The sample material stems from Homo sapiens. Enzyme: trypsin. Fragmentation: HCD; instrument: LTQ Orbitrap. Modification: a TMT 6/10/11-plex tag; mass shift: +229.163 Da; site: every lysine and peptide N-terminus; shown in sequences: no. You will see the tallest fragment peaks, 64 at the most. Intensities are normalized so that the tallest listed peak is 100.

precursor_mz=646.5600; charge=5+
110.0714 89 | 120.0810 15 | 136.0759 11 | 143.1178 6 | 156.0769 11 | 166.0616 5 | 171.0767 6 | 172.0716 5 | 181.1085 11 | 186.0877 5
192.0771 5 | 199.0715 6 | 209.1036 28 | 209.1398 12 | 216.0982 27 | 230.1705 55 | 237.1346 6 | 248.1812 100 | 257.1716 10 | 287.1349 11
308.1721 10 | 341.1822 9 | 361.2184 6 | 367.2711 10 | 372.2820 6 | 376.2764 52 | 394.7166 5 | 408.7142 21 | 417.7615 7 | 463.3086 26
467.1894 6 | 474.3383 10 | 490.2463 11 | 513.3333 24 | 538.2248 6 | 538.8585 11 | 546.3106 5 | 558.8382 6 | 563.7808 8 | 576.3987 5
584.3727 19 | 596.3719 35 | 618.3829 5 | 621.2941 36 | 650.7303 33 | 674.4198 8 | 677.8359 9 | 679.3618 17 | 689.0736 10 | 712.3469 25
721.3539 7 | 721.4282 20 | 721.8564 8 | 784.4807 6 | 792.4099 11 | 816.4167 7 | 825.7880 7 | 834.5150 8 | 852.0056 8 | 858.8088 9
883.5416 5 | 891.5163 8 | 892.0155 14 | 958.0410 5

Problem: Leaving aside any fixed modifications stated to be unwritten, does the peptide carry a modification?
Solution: No reportable modification.

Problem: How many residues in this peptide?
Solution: 22 residues.

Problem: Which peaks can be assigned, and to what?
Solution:
110.07: H immonium
120.08: F immonium
136.08: Y immonium
230.17: cleaved tag
367.27: y2++
376.28: y1
408.71: b5++
474.34: y4++
490.25: b6++
538.86: y5++
563.78: b7++
596.37: y6++
621.29: b8++
674.42: y8++
677.84: b9++
679.36: b4
712.35: b10-H2O++
721.35: b10++
721.86: b10++ 13C
816.42: b5

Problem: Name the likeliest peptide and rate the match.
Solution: SQYAHYFDLSLVNNGVDETLKK (prob. 0.99)

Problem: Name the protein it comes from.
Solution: 55 kDa erythrocyte membrane protein (MPP1, Q00013), residues 424 to 445.

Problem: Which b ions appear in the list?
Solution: b4, b5, b6, b7, b8, b9 and b10.

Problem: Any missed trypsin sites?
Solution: The peptide has 1, after K21.